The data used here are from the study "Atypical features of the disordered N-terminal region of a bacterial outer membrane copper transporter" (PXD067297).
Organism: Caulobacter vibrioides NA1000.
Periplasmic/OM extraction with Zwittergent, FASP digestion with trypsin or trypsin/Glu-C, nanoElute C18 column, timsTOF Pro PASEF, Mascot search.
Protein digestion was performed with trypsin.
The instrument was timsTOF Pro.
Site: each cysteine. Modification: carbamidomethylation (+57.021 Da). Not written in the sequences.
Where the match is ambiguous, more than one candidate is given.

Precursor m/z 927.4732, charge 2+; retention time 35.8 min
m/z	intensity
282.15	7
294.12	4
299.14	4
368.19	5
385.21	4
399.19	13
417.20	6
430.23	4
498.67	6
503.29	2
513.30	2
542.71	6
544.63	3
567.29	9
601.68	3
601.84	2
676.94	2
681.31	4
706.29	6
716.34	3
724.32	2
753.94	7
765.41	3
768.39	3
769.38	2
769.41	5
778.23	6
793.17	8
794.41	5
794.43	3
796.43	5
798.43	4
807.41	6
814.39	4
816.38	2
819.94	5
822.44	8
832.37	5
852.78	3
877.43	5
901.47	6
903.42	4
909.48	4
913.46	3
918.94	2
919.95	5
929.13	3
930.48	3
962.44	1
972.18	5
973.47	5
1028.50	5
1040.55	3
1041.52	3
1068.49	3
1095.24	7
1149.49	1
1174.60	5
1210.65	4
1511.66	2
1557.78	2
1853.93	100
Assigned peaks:
ion	m/z
y5	567.29
y7	794.41
y9	1040.55
y11	1210.65
y14(2+)	769.41
y15(2+)	819.94
b9	814.39
b10	913.46
parent	1853.93
Best hit: AGSTPTEAVVFLNPDHAK [0.90]
PTMs: none | Monoisotopic mass: 1852.9319 Da | Cleavages seen: 7 of 17 | Species: Caulobacter vibrioides | Neutral mass: 1852.932 Da | Order not fixed by the main ion series: A1-S3, P5-E7, A8-V9, L12-N13, P14-K18